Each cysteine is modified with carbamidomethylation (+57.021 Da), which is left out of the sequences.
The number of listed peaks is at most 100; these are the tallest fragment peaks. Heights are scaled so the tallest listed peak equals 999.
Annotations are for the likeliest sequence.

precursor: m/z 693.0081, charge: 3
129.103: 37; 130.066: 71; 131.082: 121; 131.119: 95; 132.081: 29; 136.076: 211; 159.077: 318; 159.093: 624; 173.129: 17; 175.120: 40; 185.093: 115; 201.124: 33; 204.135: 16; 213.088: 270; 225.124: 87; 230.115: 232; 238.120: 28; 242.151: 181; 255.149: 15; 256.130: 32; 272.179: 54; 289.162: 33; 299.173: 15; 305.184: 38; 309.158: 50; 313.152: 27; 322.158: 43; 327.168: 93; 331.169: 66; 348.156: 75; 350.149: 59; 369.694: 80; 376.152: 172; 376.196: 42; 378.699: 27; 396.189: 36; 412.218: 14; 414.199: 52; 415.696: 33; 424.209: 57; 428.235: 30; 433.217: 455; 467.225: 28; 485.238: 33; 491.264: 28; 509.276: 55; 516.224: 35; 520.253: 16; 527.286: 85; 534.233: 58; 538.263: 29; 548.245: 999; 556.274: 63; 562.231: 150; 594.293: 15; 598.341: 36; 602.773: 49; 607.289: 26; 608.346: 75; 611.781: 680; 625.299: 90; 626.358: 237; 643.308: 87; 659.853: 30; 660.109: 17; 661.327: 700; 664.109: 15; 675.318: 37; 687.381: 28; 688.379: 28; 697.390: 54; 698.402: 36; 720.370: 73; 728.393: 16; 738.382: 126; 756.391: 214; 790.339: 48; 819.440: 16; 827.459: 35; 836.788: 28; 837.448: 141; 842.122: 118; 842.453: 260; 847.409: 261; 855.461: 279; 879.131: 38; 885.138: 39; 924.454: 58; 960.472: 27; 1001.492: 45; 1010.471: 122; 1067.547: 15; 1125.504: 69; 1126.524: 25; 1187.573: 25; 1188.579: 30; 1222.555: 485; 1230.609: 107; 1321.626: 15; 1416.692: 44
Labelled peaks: {"y1": 175.12, "y2": 289.16, "y3": 376.20, "y4": 433.22, "y5": 548.25, "y6": 661.33, "y6(2+)": 331.17, "y7": 847.41, "y7(2+)": 424.21, "y8": 1010.47, "y9": 1125.50, "y10": 1222.56, "y10(2+)": 611.78, "y11": 1321.63, "y17(2+)": 924.45, "b2": 159.08, "b3": 230.12, "b4": 327.17, "b6": 485.24, "b7": 556.27, "b8": 643.31, "b9": 756.39, "b10": 855.46, "b12": 1067.55, "b13": 1230.61, "b14": 1416.69, "y7-NH3(2+)": 415.70, "y10-H2O(2+)": 602.77, "b4-H2O": 309.16, "b6-H2O": 467.23, "b7-H2O": 538.26, "b8-H2O": 625.30, "b9-H2O": 738.38, "b10-H2O": 837.45, "a2": 131.08, "a4": 299.17, "a9": 728.39, "SL-CO internal": 173.13, "PD-CO internal": 185.09, "SL internal": 201.12, "PD internal": 213.09, "PGT-H2O internal": 238.12, "PGT internal": 256.13, "YW-CO internal": 322.16, "YW internal": 350.15, "PDY internal": 376.15, "PGTAS internal": 414.20, "PGTASL internal": 527.29, "PDYW internal": 562.23, "PDYWI internal": 675.32, "PDYWID internal": 790.34, "immonium Y": 136.08, "immonium W": 159.09}
Likeliest peptide: SAAPGTASLVPDYWIDGSNR
Confidence: very high
PTMs: none
Chemical formula: C91H137N25O31
Mass error: +5.4 ppm
Explained intensity: 77%
Protein match: Calcium/calmodulin-dependent protein kinase type IV (CAMK4, Q16566)
Position in protein: 20-39

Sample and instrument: Species of origin: Homo sapiens. Fragmentation | HCD.